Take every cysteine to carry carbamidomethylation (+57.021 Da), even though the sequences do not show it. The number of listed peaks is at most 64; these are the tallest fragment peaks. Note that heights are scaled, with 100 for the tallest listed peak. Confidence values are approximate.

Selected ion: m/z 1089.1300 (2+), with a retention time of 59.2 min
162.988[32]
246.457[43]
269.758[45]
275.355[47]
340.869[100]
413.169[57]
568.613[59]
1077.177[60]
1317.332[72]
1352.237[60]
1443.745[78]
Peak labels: 1443.745 b13
Likeliest peptide: TQALSVLQEMITQTLILFK, 0.60
Measured neutral mass: 2176.245 Da

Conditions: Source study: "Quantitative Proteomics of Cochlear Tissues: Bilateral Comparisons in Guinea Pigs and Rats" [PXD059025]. The study's record names Rattus norvegicus and Cavia porcellus. Sample details: run type: fraction series; material: cochlea (whole tissue); health: healthy; extract: SDS-PAGE in-gel trypsin digest; fraction: gel slice 2. Peptides were generated by digestion with trypsin. MS instrument: Q Exactive | fragmentation: HCD.